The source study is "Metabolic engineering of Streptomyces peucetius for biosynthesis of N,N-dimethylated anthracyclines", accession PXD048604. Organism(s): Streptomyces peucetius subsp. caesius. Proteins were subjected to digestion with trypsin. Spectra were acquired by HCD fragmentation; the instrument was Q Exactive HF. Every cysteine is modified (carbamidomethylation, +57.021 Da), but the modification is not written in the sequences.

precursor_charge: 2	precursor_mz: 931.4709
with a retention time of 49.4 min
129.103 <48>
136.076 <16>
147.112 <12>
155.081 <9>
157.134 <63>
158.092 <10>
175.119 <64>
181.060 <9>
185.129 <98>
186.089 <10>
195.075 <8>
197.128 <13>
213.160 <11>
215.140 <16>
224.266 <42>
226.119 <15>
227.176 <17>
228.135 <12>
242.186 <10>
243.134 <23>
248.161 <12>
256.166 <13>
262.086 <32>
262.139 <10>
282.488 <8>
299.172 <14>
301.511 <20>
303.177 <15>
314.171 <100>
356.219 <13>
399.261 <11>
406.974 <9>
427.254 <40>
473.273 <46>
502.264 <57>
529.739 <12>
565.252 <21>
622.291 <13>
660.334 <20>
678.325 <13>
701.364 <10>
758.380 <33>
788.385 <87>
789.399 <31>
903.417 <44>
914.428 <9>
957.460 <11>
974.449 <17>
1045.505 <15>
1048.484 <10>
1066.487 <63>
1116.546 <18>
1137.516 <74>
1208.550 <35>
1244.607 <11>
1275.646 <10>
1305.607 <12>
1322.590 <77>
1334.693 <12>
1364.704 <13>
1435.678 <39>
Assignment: ALEILNAAYDGAGTPTER
Estimated probability: 0.99
Modifications: none; Precursor error: +2.9 ppm; Matched intensity: 63%; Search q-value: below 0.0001; Residues whose order the peaks leave open: A1-L2, G11-A12, G13-T14, P15-E17
Identified fragments:
  136.076 immonium Y
  157.134 a_2
  158.092 y_1-NH3
  175.119 y_1
  185.129 b_2
  186.089 NA internal
  215.140 LE-CO internal
  227.176 IL internal
  228.135 LN internal
  243.134 LE internal
  299.172 LNA internal
  314.171 b_3
  356.219 LEI internal
  399.261 a_4
  427.254 b_4
  502.264 y_4
  660.334 y_6
  788.385 y_8
  903.417 y_9
  1048.484 y_10-H2O
  1066.487 y_10
  1137.516 y_11
  1208.550 y_12
  1322.590 y_13
  1435.678 y_14